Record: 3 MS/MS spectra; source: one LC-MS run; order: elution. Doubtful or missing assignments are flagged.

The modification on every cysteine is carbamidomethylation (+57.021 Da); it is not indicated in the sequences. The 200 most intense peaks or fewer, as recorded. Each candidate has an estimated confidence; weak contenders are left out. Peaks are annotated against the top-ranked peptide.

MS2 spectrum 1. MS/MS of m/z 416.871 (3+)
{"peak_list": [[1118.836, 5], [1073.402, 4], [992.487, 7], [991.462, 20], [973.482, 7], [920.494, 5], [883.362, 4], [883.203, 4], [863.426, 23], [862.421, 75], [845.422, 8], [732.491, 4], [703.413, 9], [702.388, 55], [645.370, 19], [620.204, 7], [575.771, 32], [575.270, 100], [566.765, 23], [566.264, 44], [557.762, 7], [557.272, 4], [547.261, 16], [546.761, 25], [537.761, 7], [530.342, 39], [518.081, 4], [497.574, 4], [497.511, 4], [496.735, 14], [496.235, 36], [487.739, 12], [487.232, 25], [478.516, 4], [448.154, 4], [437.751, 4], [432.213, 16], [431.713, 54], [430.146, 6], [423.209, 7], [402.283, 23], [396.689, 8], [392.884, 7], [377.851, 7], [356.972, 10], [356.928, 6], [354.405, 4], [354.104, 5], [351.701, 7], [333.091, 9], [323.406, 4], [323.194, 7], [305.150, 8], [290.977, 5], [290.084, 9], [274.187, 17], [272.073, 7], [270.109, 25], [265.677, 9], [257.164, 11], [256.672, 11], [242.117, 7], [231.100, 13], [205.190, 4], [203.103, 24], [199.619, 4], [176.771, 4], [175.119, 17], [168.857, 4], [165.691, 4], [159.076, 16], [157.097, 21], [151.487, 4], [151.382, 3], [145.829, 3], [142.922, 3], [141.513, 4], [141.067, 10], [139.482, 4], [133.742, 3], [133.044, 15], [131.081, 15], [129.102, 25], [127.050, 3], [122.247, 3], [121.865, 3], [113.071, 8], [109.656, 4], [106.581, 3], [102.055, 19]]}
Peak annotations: 575.270 (y10++), 862.421 (y7+), 702.388 (y6+), 431.713 (y7++), 566.264 (y10-H2O++), 530.342 (y4+), 496.235 (y8++), 575.771 (y10++ iso1), 129.102 (a2+), 546.761 (y9++), 487.232 (y8-H2O++), 203.103 (int. TE-CO), 402.283 (y3+), 566.765 (y10-H2O++ iso1), 863.426 (y7+ iso1), 157.097 (b2+), 991.462 (y8+), 645.370 (y5+), 102.055 (imm E), 175.119 (y1+), 274.187 (y2+), 432.213 (y7++ iso1), 159.076 (int. GT), 547.261 (y9++ iso1), 133.044 (imm C(cam)), 131.081 (int. GT-CO), 496.735 (y8++ iso1), 231.100 (int. TE), 257.164 (y2-NH3+), 141.067 (int. GT-H2O), 265.677 (y4++), 351.701 (y6++)
Proposed sequence: VGTECGN[+0.9840]QKVR
Certainty: 98%

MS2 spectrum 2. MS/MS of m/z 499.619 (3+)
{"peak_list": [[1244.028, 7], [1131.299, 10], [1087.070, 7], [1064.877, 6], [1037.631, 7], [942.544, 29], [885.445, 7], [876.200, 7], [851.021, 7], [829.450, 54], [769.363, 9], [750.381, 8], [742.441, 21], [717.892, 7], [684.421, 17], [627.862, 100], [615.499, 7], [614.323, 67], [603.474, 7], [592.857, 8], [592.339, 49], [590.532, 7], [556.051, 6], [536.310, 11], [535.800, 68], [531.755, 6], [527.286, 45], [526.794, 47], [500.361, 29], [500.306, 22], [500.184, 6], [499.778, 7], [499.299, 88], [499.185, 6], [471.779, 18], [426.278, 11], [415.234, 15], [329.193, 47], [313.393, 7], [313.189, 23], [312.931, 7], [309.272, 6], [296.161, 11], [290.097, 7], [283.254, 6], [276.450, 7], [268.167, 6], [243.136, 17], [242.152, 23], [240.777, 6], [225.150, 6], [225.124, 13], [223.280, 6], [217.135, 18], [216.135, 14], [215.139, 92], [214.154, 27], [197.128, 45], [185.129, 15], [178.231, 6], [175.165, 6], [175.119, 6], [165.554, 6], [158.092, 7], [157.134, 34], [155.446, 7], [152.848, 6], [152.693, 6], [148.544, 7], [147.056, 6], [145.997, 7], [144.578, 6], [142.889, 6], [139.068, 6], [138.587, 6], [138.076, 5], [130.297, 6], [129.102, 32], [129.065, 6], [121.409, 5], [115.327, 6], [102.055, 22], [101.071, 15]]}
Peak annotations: 627.862 (y12++), 215.139 (a2+), 535.800 (y10++), 614.323 (y6+), 829.450 (y8+), 592.339 (y11++), 526.794 (y10-H2O++), 329.193 (y3+), 527.286 (y10-NH3++), 157.134 (int. LA-CO), 942.544 (y9+), 214.154 (int. IQ-CO), 313.189 (int. AIQ), 242.152 (int. IQ), 102.055 (a1+), 471.779 (y9++), 243.136 (b2+), 415.234 (y8++), 101.071 (imm Q), 185.129 (int. LA), 216.135 (int. SK), 225.124 (b2-H2O+), 296.161 (b3-H2O+), 158.092 (y1-NH3+), 175.119 (y1+), 268.167 (int. GLP)
Proposed sequence: ELAIQISKDGLPGR
Certainty: 99%

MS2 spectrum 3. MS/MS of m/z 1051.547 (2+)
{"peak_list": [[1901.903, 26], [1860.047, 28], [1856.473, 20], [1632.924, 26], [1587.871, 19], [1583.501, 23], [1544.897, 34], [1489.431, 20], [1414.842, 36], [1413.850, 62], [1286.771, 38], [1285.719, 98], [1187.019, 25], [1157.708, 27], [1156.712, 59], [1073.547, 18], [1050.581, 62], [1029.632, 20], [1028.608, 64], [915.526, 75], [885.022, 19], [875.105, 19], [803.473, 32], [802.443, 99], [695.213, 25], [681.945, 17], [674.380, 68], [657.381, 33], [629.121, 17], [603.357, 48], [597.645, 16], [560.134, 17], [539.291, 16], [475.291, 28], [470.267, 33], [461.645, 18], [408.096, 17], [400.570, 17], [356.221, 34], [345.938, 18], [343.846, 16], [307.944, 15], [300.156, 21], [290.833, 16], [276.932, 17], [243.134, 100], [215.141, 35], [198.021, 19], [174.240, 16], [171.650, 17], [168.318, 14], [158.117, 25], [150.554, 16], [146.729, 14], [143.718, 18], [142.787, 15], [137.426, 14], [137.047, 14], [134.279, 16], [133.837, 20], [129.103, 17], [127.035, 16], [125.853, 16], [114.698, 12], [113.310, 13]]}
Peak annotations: 243.134 (b2+), 802.443 (y7+), 1285.719 (y11+), 915.526 (y8+), 674.380 (y6+), 1028.608 (y9+), 603.357 (y5+), 215.141 (a2+), 356.221 (b3+), 470.267 (b4+), 475.291 (y4+), 129.103 (y1-H2O+), 539.291 (b5-H2O+)
Proposed sequence: LELNSMQEQLIQAQNTLK isolated at M+1
Certainty: 50%
Runners-up: LELNSMQ[+0.9840]EQLIQAQNTLK (prob. 35%); LELN[+0.9840]SMQEQLIQAQNTLK (prob. 5%)

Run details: Sample source (organism): Homo sapiens. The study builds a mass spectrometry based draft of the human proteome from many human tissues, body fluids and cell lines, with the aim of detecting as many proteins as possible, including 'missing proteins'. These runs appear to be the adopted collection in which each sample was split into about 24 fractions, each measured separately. The digestion used trypsin. Which fragmentation method? HCD.